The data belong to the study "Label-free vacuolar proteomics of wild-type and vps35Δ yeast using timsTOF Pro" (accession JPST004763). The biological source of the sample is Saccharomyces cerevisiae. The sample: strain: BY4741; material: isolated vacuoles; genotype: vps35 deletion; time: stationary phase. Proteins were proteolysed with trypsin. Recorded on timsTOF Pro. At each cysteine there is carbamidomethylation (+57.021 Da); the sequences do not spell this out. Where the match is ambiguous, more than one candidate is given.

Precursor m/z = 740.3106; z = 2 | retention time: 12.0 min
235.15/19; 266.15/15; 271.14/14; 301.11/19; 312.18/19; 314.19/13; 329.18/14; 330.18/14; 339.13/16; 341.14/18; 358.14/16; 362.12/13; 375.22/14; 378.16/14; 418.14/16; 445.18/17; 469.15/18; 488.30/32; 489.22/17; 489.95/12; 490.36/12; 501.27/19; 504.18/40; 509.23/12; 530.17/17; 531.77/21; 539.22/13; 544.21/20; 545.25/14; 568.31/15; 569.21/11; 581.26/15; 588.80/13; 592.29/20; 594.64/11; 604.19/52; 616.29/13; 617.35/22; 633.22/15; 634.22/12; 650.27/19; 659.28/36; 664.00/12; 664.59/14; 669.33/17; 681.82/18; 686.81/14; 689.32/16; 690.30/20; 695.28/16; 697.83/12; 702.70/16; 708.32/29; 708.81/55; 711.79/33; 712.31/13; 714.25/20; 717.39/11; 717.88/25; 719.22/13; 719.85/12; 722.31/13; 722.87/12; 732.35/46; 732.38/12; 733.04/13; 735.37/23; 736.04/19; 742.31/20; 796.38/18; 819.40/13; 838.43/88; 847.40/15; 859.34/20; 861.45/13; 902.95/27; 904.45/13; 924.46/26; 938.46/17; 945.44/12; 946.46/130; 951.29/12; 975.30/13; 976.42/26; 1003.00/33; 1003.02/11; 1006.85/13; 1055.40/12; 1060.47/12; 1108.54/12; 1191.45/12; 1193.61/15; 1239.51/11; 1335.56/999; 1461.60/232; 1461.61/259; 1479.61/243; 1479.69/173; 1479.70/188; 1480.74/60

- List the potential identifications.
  {"GSPDM[+15.9949]EDDELLDK": 0.99}

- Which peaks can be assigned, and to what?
  b4-H2O at 339.13; y3 at 375.22; y4 at 488.30; b5 at 504.18; int(PDM[+15.9949]ED) at 604.19; y5 at 617.35; b6 at 633.22; y11-H2O²⁺ at 659.28; precursor-CH4SO²⁺ at 708.32; y12²⁺ at 711.79; int(PDM[+15.9949]EDD) at 719.22; y6 at 732.38; y7 at 847.40; y11 at 1335.56; precursor at 1479.61

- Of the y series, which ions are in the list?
  y3, y4, y5, y6, y7, y11 and y12.

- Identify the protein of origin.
  Vacuolar protein sorting-associated protein 16 (VPS16, Q03308), residues 452 to 464.

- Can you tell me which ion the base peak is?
  m/z 1335.56 is labelled y11, which refers to the last 11 residues (PDMEDDELLDK), charge 1+.